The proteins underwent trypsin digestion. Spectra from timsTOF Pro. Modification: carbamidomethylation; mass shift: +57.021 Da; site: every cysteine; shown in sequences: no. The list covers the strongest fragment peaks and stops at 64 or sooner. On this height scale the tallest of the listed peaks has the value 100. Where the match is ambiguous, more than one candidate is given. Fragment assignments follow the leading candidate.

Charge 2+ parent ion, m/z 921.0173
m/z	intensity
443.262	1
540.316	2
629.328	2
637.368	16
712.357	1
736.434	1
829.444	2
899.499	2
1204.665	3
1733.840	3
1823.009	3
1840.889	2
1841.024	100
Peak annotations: 443.262 [y5], 540.316 [y6 +P], 637.368 [y7 +P], 736.434 [y8 +V], 899.499 [y9 +Y], 829.444 [b9], 1204.665 [b12 +IYV], 1841.024 [parent]
Interpretation: KATGAE(+14.02)ASVIYVPPPGAAK
Probability correct: 0.20
Next best: K(+14.02)ATGAEASVIYVPPPGAAK - 0.10; other - 0.70
The doubt is over which residue is modified.
Neutral mass: 1840.020 Da